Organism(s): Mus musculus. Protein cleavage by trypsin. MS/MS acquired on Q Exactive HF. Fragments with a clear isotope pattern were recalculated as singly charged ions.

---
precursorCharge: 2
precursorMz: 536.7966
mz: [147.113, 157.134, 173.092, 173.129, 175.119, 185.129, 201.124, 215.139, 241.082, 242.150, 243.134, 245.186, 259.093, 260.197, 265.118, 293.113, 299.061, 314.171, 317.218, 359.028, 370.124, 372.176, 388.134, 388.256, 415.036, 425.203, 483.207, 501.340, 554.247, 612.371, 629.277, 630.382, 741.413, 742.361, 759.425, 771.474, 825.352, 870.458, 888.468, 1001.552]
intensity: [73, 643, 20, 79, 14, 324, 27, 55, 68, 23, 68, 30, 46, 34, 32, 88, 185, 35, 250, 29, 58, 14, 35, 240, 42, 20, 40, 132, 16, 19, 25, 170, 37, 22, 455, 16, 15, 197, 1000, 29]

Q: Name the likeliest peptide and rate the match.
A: ALEEELAGLK
Match confidence: 99%
Lower-ranked matches: none

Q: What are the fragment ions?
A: y1+ at 147.113, a2+ at 157.134, b2+ at 185.129, int(LE-CO) at 215.139, int(EE-H2O) at 241.082, int(LAG) at 242.150, int(LE) at 243.134, int(EE) at 259.093, y2+ at 260.197, b3+ at 314.171, y3+ at 317.218, int(EEE-H2O) at 370.124, int(LEE) at 372.176, int(EEE) at 388.134, y4+ at 388.256, b4-H2O+ at 425.203, y5+ at 501.340, b5-H2O+ at 554.247, y6-H2O+ at 612.371, y6+ at 630.382, y7-H2O+ at 741.413, y7+ at 759.425, y8-H2O+ at 870.458, y8+ at 888.468, y9+ at 1001.552

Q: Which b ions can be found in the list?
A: b2 and b3.

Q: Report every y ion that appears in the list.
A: y1, y2, y3, y4, y5, y6, y7, y8 and y9.

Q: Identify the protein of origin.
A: Structural maintenance of chromosomes protein 2 (Smc2, Q8CG48), residues 697 to 706.